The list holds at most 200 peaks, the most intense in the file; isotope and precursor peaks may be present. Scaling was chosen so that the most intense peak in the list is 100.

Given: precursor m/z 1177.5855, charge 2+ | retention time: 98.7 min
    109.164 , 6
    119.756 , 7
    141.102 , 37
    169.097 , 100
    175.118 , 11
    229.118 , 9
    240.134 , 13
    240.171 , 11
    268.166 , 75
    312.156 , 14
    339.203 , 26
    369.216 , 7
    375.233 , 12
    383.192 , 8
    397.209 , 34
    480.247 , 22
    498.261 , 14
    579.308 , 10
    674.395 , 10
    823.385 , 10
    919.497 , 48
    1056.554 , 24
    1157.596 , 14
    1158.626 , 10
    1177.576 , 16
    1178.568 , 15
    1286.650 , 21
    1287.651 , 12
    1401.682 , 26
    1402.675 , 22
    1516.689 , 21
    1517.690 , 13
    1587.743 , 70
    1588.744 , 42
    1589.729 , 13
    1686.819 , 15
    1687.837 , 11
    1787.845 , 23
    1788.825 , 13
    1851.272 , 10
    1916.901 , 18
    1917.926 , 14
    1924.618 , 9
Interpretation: VAPAVETVADDETHGSTWISLR
How sure: 0.99
Also possible: none in contention
Modified residues: none
Error: +0.6 ppm
Bond coverage: 15 of 21
Source protein: NUDIX domain-containing protein (JK351_12485, A0A8T5C3S2)
Location: 129-150
Species: Haloferax volcanii
Precursor neutral mass: 2353.156 Da
Order taken from the database: V1-P3, G15-T17, W18-I19, S20-L21
Fragment assignments: 175.118 [y(1)]; 375.233 [y(3)]; 674.395 [y(5)]; 919.497 [y(8)]; 1056.554 [y(9)]; 1157.596 [y(10)]; 1286.650 [y(11)]; 1401.682 [y(12)]; 1516.689 [y(13)]; 1587.743 [y(14)]; 1686.819 [y(15)]; 1787.845 [y(16)]; 1916.901 [y(17)]; 268.166 [b(3)]; 339.203 [b(4)]; 240.171 [a(3)]; 1177.576 [parent++]; 141.102 [AP-CO internal]; 169.097 [AP internal]; 229.118 [VE internal]; 240.134 [APA internal]; 397.209 [PAVE internal]; 1287.651 [y(11) M+1]; 1402.675 [y(12) M+1]; 1517.690 [y(13) M+1]; 1588.744 [y(14) M+1]; 1687.837 [y(15) M+1]

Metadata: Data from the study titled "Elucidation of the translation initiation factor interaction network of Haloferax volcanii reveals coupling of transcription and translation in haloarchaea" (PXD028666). The analysed material came from Haloferax volcanii. Experimental condition: material: cytoplasmic extract, nickel affinity eluate; extract: His6-tag co-affinity isolation, tryptic digest. The protease here was trypsin. Fragment spectra were generated by HCD and measured on LTQ Orbitrap Velos.